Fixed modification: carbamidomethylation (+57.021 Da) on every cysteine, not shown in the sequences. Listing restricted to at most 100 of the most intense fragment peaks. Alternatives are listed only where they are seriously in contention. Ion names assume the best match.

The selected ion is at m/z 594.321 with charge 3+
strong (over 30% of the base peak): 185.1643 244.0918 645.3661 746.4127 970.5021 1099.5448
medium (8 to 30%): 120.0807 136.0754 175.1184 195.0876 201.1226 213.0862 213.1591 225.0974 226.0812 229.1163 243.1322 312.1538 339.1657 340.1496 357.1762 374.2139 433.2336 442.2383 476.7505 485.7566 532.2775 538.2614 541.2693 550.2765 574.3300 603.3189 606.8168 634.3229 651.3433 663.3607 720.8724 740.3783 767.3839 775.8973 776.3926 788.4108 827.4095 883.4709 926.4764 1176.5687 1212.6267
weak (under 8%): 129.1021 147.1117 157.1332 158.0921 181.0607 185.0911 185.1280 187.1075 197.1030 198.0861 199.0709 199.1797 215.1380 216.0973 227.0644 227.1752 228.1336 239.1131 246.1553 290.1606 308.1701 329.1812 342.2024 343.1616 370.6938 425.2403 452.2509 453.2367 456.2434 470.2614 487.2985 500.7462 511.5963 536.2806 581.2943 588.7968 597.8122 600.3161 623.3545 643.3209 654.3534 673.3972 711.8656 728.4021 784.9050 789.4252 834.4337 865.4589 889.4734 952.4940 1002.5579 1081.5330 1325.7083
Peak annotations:
175.12	y1 +R
246.16	y2 +A
374.21	y3 +Q
487.30	y4 +L
574.33	y5 +S
645.37	y6 +A
746.41	y7 +T
883.47	y8 +H
442.24	y8^2+
970.50	y9 +S
485.76	y9^2+
1099.54	y10 +E
550.28	y10^2+
1212.63	y11 +L
606.82	y11^2+
1325.71	y12 +L
663.36	y12^2+
720.87	y13^2+ +D
784.91	y14^2+ +Q
834.43	y15^2+ +V
213.16	b2 +LV
456.24	b4 +QD
158.09	y1-17
728.40	y7-18
865.46	y8-18
433.23	y8-18^2+
952.49	y9-18
476.75	y9-18^2+
1081.53	y10-18
541.27	y10-18^2+
597.81	y11-18^2+
654.35	y12-18^2+
711.87	y13-18^2+
775.90	y14-18^2+
776.39	y14-17^2+
185.16	a2
197.10	internal SH-28
199.18	internal LL-28
201.12	internal SL
215.14	internal LE-28
216.10	internal QD-28
225.10	internal SH
227.18	internal LL
228.13	internal VQ
229.12	internal DL
239.11	internal HT
243.13	internal LE
244.09	internal QD
329.18	internal SLQ
342.20	internal DLL
343.16	internal VQD
357.18	internal QDL
470.26	internal QDLL
Plausible peptides:
1) LVQDLLESHTASLQAR (99%)
Mods: none; Elemental formula: C76H129N23O26; Calculated mass: 1779.9479 Da; Matched intensity: 68%; Bonds covered: 15 of 15; Taxon: Mus musculus; Stretches of unproven order: none
Likely also present: HGITELHPDVVSYVSHATQQR/4 at m/z 594.30, with b2 195.09, b3 308.17, b5 538.26, y5 603.32, b6 651.34, y6 740.38, y7 827.41, y8 926.48, y10 1176.57

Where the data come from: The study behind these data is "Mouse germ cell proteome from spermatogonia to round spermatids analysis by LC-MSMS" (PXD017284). The sample analysed here came from Mus musculus. Sample details: material: male germ cells; fraction: fraction 4. Digestion protease: trypsin. Peptides were fragmented with HCD and the spectra were recorded on Q Exactive HF.